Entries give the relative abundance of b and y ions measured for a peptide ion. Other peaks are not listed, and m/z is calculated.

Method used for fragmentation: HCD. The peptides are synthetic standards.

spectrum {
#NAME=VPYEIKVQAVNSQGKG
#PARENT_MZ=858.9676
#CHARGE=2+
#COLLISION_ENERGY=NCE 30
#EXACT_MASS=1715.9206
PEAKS
197.128 [17][b2+]  204.134 [14][y2+]  261.156 [17][y3+]  489.234 [55][b4+]  590.289 [22][y6+]
602.318 [24][b5+]  730.413 [34][b6+]  760.395 [31][y8+]  760.907 [15][y14++]  809.433 [100][y15++]
821.452 [20][b15++]  829.482 [22][b7+]  888.453 [30][y9+]  987.522 [57][y10+]  1028.578 [17][b9+]
1115.617 [44][y11+]  1228.701 [24][y12+]  1357.743 [17][y13+]
}

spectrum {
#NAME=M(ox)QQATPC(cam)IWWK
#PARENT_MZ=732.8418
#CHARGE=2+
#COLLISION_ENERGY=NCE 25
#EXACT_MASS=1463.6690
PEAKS
147.113 [9][y1+]  276.101 [54][b2+]  333.192 [24][y2+]  404.160 [36][b3+]  445.223 [4][y6++]
475.197 [24][b4+]  519.271 [30][y3+]  576.245 [26][b5+]  595.295 [2][y9++]  632.355 [5][y4+]
659.324 [2][y10++]  792.386 [4][y5+]  833.328 [2][b7+]  889.439 [100][y6+]  946.412 [9][b8+]
990.487 [46][y7+]  1061.524 [55][y8+]  1132.491 [9][b9+]  1189.582 [46][y9+]  1317.641 [3][y10+]
1318.571 [4][b10+]
}

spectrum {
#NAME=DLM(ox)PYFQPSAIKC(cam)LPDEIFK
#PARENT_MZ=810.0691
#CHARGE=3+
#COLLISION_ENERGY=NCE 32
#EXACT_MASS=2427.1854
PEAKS
147.113 [9][y1+]  229.118 [39][b2+]  294.181 [29][y2+]  376.154 [47][b3+]  407.265 [7][y3+]
575.302 [4][y9++]  631.844 [1][y10++]  636.270 [1][b5+]  651.335 [1][y5+]  710.879 [2][y12++]
748.388 [36][y6+]  759.405 [40][y13++]  823.435 [4][y14++]  861.472 [9][y7+]  896.969 [25][y15++]
978.500 [14][y16++]  1021.502 [21][y8+]  1027.027 [100][y17++]  1100.544 [2][y18++]  1149.597 [17][y9+]
1262.681 [6][y10+]  1333.718 [5][y11+]  1420.750 [4][y12+]  1517.803 [47][y13+]  1645.862 [1][y14+]
}

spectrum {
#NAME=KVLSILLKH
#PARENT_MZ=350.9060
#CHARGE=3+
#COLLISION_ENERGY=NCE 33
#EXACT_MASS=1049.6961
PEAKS
156.077 [100][y1+]  228.171 [2][b2+]  255.674 [4][y4++]  284.172 [17][y2+]  341.255 [4][b3+]
355.732 [2][y6++]  397.256 [17][y3+]  412.274 [3][y7++]  428.287 [12][b4+]  510.340 [12][y4+]
541.371 [5][b5+]  623.424 [1][y5+]  710.456 [5][y6+]
}

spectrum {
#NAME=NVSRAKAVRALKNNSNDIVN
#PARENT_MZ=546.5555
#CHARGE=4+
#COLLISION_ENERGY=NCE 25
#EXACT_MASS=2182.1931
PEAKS
133.061 [28][y1+]  232.129 [3][y2+]  575.327 [2][b16+++]  583.859 [3][b11++]  613.670 [51][b17+++]
651.364 [100][b18+++]  684.387 [46][b19+++]  920.001 [1][b17++]
}

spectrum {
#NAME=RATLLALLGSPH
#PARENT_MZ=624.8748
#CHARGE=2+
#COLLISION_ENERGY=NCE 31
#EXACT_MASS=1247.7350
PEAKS
156.077 [43][y1+]  253.130 [100][y2+]  340.162 [6][y3+]  370.245 [7][b7++]  397.183 [13][y4+]
426.787 [10][b8++]  455.298 [4][b9++]  510.267 [7][y5+]  555.361 [3][b5+]  623.351 [3][y6+]
626.398 [10][b6+]  739.482 [21][b7+]  852.567 [17][b8+]  909.588 [14][b9+]  996.620 [74][b10+]
}

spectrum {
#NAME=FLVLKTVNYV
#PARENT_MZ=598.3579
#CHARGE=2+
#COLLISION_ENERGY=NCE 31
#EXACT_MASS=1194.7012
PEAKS
118.086 [16][y1+]  261.160 [100][b2+]  281.150 [21][y2+]  360.228 [27][b3+]  473.312 [5][b4+]
702.455 [4][b6+]  723.404 [19][y6+]  836.488 [35][y7+]  915.566 [29][b8+]  935.556 [48][y8+]
1048.640 [5][y9+]  1078.630 [6][b9+]
}

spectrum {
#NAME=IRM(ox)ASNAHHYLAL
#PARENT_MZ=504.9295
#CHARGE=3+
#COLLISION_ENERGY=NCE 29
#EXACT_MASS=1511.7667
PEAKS
132.102 [37][y1+]  203.139 [26][y2+]  449.222 [5][b8++]  517.751 [73][b9++]  599.283 [100][b10++]
622.298 [1][y11++]  655.825 [54][b11++]  689.340 [1][b6+]  691.343 [34][b12++]  700.349 [2][y12++]
760.377 [2][b7+]  897.436 [14][b8+]
}

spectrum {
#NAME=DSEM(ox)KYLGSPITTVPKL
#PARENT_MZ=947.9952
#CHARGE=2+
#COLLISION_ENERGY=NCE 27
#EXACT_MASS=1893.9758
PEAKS
260.197 [7][y2+]  332.109 [6][b3+]  357.250 [100][y3+]  456.318 [9][y4+]  479.144 [10][b4+]
557.366 [5][y5+]  562.750 [4][b10++]  607.239 [6][b5+]  619.292 [3][b11++]  658.413 [7][y6+]
669.816 [2][b12++]  708.927 [2][y13++]  770.303 [12][b6+]  782.444 [7][y14++]  868.550 [12][y8+]
882.448 [2][b16++]  883.387 [13][b7+]  890.482 [9][y16++]  940.408 [4][b8+]  955.582 [5][y9+]
1012.604 [23][y10+]  1027.440 [7][b9+]  1125.688 [14][y11+]  1237.577 [2][b11+]  1288.751 [12][y12+]
1338.625 [2][b12+]  1416.846 [1][y13+]  1538.741 [3][b14+]
}

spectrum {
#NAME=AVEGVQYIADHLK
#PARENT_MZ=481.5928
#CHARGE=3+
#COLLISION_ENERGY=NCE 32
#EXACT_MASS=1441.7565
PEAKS
147.113 [17][y1+]  171.113 [55][b2+]  260.197 [15][y2+]  292.164 [4][y5++]  300.155 [6][b3+]
348.706 [10][y6++]  357.177 [8][b4+]  397.256 [40][y3+]  456.245 [7][b5+]  512.283 [24][y4+]
543.801 [8][y9++]  572.311 [10][y10++]  583.320 [100][y5+]  696.404 [72][y6+]  859.467 [88][y7+]
860.451 [30][b8+]  987.526 [30][y8+]
}

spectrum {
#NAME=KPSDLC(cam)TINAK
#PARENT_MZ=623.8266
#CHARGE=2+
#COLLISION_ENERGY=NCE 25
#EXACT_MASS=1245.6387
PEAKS
147.113 [17][y1+]  218.150 [17][y2+]  226.155 [26][b2+]  313.187 [2][b3+]  332.193 [20][y3+]
428.214 [14][b4+]  445.277 [4][y4+]  458.234 [1][b8++]  515.255 [5][b9++]  541.298 [6][b5+]
546.325 [7][y5+]  550.774 [12][b10++]  559.779 [100][y10++]  701.329 [5][b6+]  706.355 [12][y6+]
802.376 [7][b7+]  819.439 [17][y7+]  915.460 [17][b8+]  934.466 [8][y8+]  1021.498 [32][y9+]
1029.503 [12][b9+]  1100.541 [18][b10+]  1118.551 [62][y10+]
}

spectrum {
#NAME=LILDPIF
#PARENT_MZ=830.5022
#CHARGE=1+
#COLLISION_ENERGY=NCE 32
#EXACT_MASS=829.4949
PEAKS
227.175 [53][b2+]  279.170 [15][y2+]  340.259 [5][b3+]  376.223 [100][y3+]  455.286 [19][b4+]
491.250 [16][y4+]  552.339 [16][b5+]  604.334 [2][y5+]  665.423 [5][b6+]
}